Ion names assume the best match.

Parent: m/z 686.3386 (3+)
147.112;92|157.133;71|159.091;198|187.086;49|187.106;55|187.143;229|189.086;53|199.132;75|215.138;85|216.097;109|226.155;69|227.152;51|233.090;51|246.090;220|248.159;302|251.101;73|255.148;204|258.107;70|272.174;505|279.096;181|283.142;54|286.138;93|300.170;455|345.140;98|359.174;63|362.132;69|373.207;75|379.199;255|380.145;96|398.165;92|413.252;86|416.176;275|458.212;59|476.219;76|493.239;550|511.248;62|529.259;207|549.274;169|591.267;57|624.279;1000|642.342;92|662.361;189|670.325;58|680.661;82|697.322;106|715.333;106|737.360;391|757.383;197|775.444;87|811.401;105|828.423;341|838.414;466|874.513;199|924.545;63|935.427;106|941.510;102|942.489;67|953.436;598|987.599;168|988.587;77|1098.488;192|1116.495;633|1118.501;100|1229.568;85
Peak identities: 147.11 y1 +K, 248.16 y2 +T, 379.20 y3 +M, 493.24 y4 +N, 624.28 y5 +M, 737.36 y6 +I, 838.41 y7 +T, 953.44 y8 +D, 1116.50 y9 +Y, 1229.57 y10 +I, 715.33 y12^2 +EA, 300.17 b2 +WL, 413.25 b3 +I, 757.38 b6 +SQE, 828.42 b7 +A, 941.51 b8 +I, 476.22 y4-17, 935.43 y8-18, 1098.49 y9-18, 811.40 b7-17, 272.17 a2, 680.66 prec-17^3, 187.14 int TI-28, 215.14 int TI, 216.10 int SQ, 246.09 int MN, 251.10 int YD-28, 258.11 int QE, 279.10 int YD, 345.14 int SQE, 359.17 int IMN, 362.13 int YDT-18, 380.15 int YDT, 416.18 int SQEA, 159.09 immonium W
Best candidate: WLISQEAIYDTIMNMTK, 0.99
Chemical formula: C92H145N21O28S2; Calculated monoisotopic mass: 2056.0009 Da; Intensity explained: 76%; Protein match: ATP synthase subunit a (ATP6, P00854); Organism: Saccharomyces cerevisiae; Neutral mass: 2055.994 Da; Order not fixed by the main ion series: W1-L2, S4-Q5

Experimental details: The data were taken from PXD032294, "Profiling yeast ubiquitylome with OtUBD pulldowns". Organism(s): Saccharomyces cerevisiae. The sample: material: whole cell lysate, affinity pulldown eluate; medium: YPD; time: mid-exponential phase. For digestion, trypsin was used. Spectra from Q Exactive.